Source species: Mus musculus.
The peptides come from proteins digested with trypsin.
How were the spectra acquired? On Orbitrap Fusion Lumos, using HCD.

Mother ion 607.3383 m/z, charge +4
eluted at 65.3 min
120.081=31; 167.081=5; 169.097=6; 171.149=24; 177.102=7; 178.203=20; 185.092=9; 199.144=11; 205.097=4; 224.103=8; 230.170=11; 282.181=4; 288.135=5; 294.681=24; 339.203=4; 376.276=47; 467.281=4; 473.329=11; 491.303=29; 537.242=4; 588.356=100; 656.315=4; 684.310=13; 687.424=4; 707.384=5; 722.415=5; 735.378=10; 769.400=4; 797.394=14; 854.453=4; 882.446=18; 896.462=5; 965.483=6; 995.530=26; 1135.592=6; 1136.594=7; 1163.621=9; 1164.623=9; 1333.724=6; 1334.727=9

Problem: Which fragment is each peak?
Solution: 376.276 (y1), 491.303 (y2), 588.356 (y3), 294.681 (y3++), 687.424 (y4), 199.144 (b2), 735.378 (b7), 882.446 (b8), 995.530 (b9), 1163.621 (b11), 1333.724 (b13), 171.149 (a2), 707.384 (a7), 854.453 (a8), 169.097 (PA internal), 177.102 (GF-CO internal), 205.097 (GF internal), 282.181 (IPA internal), 339.203 (PALG internal), 120.081 (Imm-F), 230.170 (whole tag), 1164.623 (b11 13C), 1334.727 (b13 13C)

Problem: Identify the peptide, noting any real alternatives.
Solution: VVLNDGHFIPALGFGTTVPDK[TMT6plex] (confidence 0.99)